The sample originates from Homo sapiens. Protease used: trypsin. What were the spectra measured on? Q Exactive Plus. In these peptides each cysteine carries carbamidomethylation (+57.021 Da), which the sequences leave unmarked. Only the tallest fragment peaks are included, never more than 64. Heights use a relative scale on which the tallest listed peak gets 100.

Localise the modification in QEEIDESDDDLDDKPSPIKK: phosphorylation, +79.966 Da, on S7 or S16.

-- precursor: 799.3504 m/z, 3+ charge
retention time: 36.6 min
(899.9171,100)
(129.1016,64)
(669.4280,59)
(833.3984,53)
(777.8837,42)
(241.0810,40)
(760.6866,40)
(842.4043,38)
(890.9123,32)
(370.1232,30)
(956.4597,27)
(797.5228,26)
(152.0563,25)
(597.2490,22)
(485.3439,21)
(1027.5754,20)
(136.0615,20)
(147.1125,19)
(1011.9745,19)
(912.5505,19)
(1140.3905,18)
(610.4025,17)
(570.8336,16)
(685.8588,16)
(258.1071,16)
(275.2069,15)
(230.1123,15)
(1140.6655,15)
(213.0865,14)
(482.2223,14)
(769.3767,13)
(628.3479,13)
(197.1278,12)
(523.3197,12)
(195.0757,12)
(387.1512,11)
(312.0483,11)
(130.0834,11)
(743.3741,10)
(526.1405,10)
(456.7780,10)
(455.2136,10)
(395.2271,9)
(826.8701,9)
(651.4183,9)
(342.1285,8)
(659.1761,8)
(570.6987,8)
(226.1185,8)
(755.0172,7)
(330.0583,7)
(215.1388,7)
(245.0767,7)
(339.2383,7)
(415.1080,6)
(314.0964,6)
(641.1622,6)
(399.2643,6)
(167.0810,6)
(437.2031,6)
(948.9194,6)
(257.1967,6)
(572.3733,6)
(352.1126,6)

What is seen for y6 at 669.4280, y7 at 797.5228 and y9 at 1027.5754 fits S7 and does not fit S16. The site is S7, and the peptide is written QEEIDES[Phospho]DDDLDDKPSPIKK.

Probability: 0.99
Peak annotations:
y16-98(2+): 899.9171
y1-18: 129.1016
y6: 669.4280
y14-98(2+): 777.8837
b2-17: 241.0810
y15-98(2+): 842.4043
b3-17: 370.1232
y17-98(2+): 956.4597
y7: 797.5228
b5-18: 597.2490
y4: 485.3439
y9: 1027.5754
y1: 147.1125
y8: 912.5505
y10(2+): 570.8336
y12(2+): 685.8588
b2: 258.1071
y2: 275.2069
a2: 230.1123
y10: 1140.6655
b4-18: 482.2223
y11(2+): 628.3479
internal-PSPIK: 523.3197
b3: 387.1512
y13(2+): 743.3741
y8(2+): 456.7780
internal-PSPI: 395.2271
y14(2+): 826.8701
y6-18: 651.4183
internal-DE: 245.0767
internal-PIK: 339.2383
y7(2+): 399.2643
y2-18: 257.1967
y5: 572.3733